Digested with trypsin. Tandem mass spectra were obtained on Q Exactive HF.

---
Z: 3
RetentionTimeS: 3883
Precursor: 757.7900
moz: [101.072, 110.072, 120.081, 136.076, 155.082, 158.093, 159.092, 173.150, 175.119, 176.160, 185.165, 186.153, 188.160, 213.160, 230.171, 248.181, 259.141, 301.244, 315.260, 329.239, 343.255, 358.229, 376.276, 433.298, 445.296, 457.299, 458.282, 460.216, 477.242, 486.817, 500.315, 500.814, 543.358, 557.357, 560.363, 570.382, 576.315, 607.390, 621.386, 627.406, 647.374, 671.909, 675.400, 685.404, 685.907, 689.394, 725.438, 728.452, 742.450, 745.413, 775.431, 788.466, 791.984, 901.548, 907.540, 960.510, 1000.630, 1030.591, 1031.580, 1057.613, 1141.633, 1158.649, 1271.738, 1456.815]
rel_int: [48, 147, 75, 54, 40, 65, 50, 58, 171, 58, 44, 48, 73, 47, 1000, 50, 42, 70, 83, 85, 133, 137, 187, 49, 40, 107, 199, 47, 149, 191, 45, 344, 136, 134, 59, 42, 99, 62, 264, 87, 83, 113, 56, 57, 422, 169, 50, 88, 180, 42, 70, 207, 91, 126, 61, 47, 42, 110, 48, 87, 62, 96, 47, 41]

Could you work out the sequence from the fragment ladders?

Precursor (3+) at m/z 757.7900: neutral mass 2270.348 Da.

Start at 19.018 (water plus a proton) and follow the y series from the C-terminus:
y1 175.119: +156.101 = R
y 477.242: +302.123 = a gap, left open
y 576.315: +99.073 = V
y 689.394: +113.079 = L/I
y 788.466: +99.072 = V
y 901.548: +113.082 = L/I
y 1030.591: +129.043 = E
y 1158.649: +128.058 = Q
y 1271.738: +113.089 = L/I
y 1456.815: +185.077 = a gap that could be A + N, or G + Q
Difference between MH+ and the last y ion: 814.54 = a gap, left open

b-ion series, N-terminus onward, starting at 1.007 (a proton):
b1 343.255: +342.248 = L/I with the terminal +229.16
b2 458.282: +115.027 = D
b 1000.630: +542.348 = a gap, left open

b 458.282 plus y 1456.815 differs from the neutral mass plus two protons by 357.27 = K(+229.16)

Reading, N- to C-terminus: (tmt)-LDK(tmt){185.077}LQELVLV{302.123}R (unresolved stretches are given as masses). Read L as L or I.

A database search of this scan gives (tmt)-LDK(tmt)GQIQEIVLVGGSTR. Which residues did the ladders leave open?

- GQ: calculated 185.080, observed 185.077
- GGST: calculated 302.123, observed 302.123
Total: 2270.336 Da calculated, 2270.348 Da from the precursor.

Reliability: 0.99
Peak identities:
intact tag 230.171
b8(2+) 685.907
b5(2+) 500.814
b7(2+) 621.386
y8 788.466
b2 458.282
b9(2+) 742.450
y1 175.119
y7 689.394
y5 477.242
b6(2+) 557.357
b1 343.255
y9 901.548
y10 1030.591
y6 576.315
y11 1158.649
b10(2+) 791.984
a1 315.260
y1-NH3 158.093
y11-NH3 1141.633
y15(2+) 907.540
Q immonium 101.072
internal-IV 213.160
y5-NH3 460.216
y12 1271.738
internal-IV-CO 185.165
y2-NH3 259.141
b5 1000.630
y14 1456.815